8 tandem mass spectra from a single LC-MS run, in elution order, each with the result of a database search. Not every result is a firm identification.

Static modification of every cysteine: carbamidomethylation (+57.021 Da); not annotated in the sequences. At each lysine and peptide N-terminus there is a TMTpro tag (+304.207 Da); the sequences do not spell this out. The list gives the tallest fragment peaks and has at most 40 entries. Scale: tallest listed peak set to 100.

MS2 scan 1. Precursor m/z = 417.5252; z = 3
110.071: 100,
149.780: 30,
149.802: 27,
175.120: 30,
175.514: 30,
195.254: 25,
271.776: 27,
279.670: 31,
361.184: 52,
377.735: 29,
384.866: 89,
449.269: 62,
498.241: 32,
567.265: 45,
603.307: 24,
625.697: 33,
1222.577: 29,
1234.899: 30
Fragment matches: y1 (175.12), y3 (361.18), y4 (498.24), b2 (449.27), y5-H3PO4 (567.27), prec-H3PO4^3+ (384.87), imm(H) (110.07)
First choice: SGHS(+79.97)HEGR, 90%
Molecular formula: C41[13C]7H77N16[15N]2O19P
Bonds covered: 4 of 7
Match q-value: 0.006
From protein: Nipped-B-like protein (NIPBL, Q6KC79)
Protein positions: 1131-1138
Species: Homo sapiens

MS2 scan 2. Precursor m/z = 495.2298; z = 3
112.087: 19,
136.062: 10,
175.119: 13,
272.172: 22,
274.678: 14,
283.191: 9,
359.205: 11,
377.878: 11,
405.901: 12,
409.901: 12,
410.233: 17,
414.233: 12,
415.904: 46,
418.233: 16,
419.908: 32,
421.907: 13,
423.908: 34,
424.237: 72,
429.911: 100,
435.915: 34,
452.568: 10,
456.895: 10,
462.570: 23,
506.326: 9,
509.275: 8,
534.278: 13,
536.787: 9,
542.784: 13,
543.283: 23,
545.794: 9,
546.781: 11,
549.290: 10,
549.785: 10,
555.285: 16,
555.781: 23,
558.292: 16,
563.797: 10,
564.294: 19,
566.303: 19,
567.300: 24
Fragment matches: no assignments
First choice: unknown

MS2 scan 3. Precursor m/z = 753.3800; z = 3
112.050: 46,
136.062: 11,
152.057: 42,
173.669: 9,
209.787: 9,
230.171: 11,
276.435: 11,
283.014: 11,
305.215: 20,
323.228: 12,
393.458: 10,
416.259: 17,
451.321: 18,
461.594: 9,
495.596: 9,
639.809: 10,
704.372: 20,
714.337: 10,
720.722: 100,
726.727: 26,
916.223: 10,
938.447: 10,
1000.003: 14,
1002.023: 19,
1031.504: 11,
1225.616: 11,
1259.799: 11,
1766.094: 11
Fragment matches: no assignments
First choice: unidentified

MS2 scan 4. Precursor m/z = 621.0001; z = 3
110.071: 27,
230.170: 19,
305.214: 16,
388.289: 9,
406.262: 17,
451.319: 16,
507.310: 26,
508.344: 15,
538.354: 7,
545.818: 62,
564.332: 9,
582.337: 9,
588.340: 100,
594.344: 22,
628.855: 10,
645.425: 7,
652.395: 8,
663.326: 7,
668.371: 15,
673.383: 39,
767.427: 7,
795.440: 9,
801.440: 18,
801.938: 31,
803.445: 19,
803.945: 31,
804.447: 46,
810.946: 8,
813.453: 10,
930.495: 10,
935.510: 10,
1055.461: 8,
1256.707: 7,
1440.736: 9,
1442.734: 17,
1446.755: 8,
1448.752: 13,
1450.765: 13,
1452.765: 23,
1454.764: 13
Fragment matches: y1 (451.32), y2 (538.35), y3 (652.40), y7^2+ (545.82), b1 (406.26), b2 (507.31), y9-H3PO4 (1256.71), y9-H3PO4^2+ (628.86), b4-H3PO4 (673.38), prec-H3PO4^3+ (588.34), tag ion (305.21)
First choice: TTPS(+79.97)PGRQNSK, 80% / none of these, 20%

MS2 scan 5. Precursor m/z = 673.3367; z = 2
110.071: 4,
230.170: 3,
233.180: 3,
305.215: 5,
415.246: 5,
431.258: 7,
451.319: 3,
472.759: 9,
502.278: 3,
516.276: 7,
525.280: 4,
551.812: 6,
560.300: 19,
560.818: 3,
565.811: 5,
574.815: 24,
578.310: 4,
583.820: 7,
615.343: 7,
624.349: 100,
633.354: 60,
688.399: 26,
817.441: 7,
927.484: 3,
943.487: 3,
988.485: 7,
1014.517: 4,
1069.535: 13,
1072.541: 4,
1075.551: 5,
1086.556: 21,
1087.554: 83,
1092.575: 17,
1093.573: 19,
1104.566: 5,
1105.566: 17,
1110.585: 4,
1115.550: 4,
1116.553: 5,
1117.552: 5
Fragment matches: b3 (578.31), b3-H2O (560.30), prec-H3PO4^2+ (624.35), tag ion (305.22)
First choice: ESGRGS(+79.97)RGR, 40% / ES(+79.97)GRGSRGR, 5% / none of these, 55%

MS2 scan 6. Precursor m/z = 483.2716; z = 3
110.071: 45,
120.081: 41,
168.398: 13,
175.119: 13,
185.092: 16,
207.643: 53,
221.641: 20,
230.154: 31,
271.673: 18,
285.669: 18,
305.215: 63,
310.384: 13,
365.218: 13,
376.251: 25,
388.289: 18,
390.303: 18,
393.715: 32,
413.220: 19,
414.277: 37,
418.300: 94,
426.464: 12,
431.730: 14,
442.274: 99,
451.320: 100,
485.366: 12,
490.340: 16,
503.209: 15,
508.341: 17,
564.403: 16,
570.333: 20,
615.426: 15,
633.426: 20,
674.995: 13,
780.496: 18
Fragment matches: no assignments
First choice: no peptide assigned

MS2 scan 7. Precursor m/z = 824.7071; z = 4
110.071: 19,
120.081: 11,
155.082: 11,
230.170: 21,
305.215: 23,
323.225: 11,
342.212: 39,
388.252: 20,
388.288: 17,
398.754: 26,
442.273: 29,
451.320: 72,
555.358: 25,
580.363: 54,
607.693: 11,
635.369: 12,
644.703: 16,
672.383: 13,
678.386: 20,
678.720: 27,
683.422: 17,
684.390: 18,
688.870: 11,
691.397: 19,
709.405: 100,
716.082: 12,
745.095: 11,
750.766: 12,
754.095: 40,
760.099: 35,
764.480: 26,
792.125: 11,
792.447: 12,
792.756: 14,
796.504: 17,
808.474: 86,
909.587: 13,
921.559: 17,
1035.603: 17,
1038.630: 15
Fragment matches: y1 (451.32), y2 (580.36), b1 (442.27), b2 (555.36), b4 (796.50), b4^2+ (398.75), b5 (909.59), y4-H2O (792.45), int(KEE) (691.40), imm(H) (110.07), tag ion (305.22)
First choice: HLLQLKEEEEETNRQETEK, 85% / none of these, 15%
Molecular formula: C123[13C]21H238N32[15N]6O48
Bonds covered: 6 of 18
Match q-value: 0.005
From protein: Kinesin-like protein KIF20B (KIF20B, Q96Q89)
Protein positions: 1241-1259
Species: Homo sapiens

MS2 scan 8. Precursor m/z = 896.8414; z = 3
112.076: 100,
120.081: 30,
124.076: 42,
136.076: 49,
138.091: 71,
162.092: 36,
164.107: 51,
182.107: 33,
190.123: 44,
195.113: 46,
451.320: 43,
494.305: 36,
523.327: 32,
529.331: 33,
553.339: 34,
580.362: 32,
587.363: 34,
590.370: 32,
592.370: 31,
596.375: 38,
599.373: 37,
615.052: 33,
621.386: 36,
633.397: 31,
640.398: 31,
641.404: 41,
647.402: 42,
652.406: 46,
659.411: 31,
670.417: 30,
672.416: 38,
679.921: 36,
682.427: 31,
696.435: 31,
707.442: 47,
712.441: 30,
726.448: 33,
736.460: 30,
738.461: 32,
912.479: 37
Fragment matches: no assignments
First choice: unknown

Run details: The material is from Homo sapiens. Protein digestion was performed with trypsin. The fragmentation method was HCD, and the measurements were made on Orbitrap Exploris 480.